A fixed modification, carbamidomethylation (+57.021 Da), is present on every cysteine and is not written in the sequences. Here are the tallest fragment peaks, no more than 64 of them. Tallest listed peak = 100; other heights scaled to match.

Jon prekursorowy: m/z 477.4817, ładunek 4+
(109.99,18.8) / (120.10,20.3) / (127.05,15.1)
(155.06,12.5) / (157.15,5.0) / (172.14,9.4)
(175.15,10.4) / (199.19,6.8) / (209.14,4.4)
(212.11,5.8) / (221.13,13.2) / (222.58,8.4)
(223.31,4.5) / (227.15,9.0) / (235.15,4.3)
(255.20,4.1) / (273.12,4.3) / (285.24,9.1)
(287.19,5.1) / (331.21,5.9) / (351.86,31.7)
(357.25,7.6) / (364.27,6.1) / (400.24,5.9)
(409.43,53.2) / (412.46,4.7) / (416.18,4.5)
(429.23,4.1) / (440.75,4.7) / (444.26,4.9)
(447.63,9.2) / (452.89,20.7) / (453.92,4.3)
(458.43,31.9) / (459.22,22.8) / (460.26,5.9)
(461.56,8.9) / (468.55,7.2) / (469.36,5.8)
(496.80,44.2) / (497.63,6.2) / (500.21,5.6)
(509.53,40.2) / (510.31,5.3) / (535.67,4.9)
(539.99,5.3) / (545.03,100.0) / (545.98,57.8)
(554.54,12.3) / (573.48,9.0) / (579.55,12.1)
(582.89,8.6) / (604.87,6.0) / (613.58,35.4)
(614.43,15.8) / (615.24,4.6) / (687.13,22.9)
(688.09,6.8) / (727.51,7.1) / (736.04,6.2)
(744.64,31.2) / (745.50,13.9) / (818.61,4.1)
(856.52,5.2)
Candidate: GNTFDFHALSDEELRR
Posterior probability: 0.99
Mods: none | Precursor error: +0.4 ppm | From protein: Uncharacterized protein (TGME49_231410, A0A125YYF7) | Species: Toxoplasma gondii | Observed mass: 1905.898 Da | Residues whose order the peaks leave open: G1-N2, L9-D11
Peaks accounted for: 175.15 is y1, 331.21 is y2, 444.26 is y3, 222.58 is y3²⁺, 573.48 is y4, 351.86 is y5²⁺, 509.53 is y8²⁺, 545.03 is y9²⁺, 613.58 is y10²⁺, 687.13 is y11²⁺, 458.43 is y11³⁺, 744.64 is y12²⁺, 496.80 is y12³⁺, 579.55 is y14³⁺, 172.14 is b2, 273.12 is b3, 155.06 is b2-NH3, 255.20 is b3-H2O, 409.43 is y10³⁺ or y6²⁺, 109.99 is imm. H, 120.10 is imm. F

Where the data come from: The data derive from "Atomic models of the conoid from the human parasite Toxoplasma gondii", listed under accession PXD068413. The sample originates from Toxoplasma gondii. Digestion of the proteins employed trypsin. MS/MS acquired on Orbitrap Eclipse. MS2 resolution: low (0.5 m/z tolerance).